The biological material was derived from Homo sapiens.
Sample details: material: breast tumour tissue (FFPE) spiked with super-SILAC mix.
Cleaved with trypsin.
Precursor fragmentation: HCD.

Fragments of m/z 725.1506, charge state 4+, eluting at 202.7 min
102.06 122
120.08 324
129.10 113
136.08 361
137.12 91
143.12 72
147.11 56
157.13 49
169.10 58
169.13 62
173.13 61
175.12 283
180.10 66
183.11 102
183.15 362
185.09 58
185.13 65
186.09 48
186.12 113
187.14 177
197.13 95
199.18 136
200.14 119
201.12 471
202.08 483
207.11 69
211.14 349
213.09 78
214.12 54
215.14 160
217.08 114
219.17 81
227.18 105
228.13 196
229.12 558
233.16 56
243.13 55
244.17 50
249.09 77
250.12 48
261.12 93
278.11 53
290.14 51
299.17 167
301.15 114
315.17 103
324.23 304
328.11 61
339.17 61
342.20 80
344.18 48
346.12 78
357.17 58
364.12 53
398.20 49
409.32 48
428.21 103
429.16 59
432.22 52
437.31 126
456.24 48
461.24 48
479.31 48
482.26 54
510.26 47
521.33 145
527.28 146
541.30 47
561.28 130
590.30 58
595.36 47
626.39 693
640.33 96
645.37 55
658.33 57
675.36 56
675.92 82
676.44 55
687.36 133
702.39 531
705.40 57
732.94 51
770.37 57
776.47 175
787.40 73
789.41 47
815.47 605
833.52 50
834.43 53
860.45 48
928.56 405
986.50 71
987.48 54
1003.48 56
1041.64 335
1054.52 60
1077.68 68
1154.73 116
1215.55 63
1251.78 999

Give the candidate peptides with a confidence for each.
VELNALM(ox)TDETISNVPILILGNKIDR - 99%

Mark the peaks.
[(1251.78, "y11"), (626.39, "y11++"), (815.47, "y7"), (229.12, "b2"), (702.39, "y6"), (202.08, "int(SN)"), (201.12, "a2"), (928.56, "y8"), (183.15, "int(PI-CO)"), (211.14, "int(PI)"), (1041.64, "y9"), (324.23, "int(PIL)"), (175.12, "y1"), (228.13, "int(LN)"), (187.14, "int(TI-CO)"), (776.47, "y14++"), (299.17, "int(LNA)"), (215.14, "int(TI)"), (527.28, "b5"), (521.33, "y9++"), (199.18, "int(IL-CO)"), (437.31, "int(PILI)"), (102.06, "immonium E"), (200.14, "int(LN-CO)"), (1154.73, "y10"), (301.15, "int(SNV)"), (217.08, "int(TD)"), (186.12, "int(NV-CO)"), (227.18, "int(IL)"), (428.21, "int(ELNA)"), (315.17, "int(ISN)"), (197.13, "int(VP)"), (261.12, "int(LM(ox))"), (675.92, "y12++"), (342.20, "b3"), (346.12, "int(TDE)"), (249.09, "int(M(ox)T)"), (787.40, "b7"), (185.13, "int(AL)"), (1215.55, "b11-H2O"), (169.13, "int(VP-CO)"), (328.11, "int(TDE-H2O)"), (339.17, "int(ELN-H2O)"), (357.17, "int(ELN)"), (770.37, "b7-NH3"), (1003.48, "b9"), (243.13, "int(EL)"), (645.37, "y5"), (214.12, "int(NV)"), (364.12, "int(M(ox)TD)"), (290.14, "y2"), (732.94, "y13++"), (398.20, "int(SNVP)"), (157.13, "int(AL-CO)"), (344.18, "int(ETI)"), (186.09, "int(NA)"), (456.24, "b4"), (510.26, "b5-NH3")]

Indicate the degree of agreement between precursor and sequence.
That is an error of +5.3 ppm, since the calculated m/z is 725.1468.